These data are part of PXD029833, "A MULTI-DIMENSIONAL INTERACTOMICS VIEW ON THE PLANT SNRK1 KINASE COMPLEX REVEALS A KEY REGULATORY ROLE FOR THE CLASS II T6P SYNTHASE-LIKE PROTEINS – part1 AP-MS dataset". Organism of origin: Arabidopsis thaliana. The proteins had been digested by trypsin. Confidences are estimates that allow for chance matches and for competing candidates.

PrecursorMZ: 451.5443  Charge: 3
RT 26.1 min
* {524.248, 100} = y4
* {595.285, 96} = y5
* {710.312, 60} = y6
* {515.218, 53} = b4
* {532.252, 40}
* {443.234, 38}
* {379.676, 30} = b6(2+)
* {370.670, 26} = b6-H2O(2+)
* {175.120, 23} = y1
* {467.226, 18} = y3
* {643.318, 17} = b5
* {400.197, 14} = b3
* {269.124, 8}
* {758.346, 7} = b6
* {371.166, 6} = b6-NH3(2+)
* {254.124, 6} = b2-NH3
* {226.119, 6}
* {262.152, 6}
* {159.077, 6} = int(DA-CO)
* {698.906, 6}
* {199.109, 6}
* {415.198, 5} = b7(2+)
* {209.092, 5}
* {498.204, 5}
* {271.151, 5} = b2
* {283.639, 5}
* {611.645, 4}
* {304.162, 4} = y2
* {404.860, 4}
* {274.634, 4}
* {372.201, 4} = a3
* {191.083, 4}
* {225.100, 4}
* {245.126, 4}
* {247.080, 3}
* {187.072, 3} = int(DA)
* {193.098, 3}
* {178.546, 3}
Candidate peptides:
1. NREDKDAGYER 99%
Molecular formula: C54H85N19O22; Precursor mass error: -0.4 ppm; Cleavages seen: 9 of 10; Observed mass: 1351.611 Da; Order not shown by the fragments: N1-R2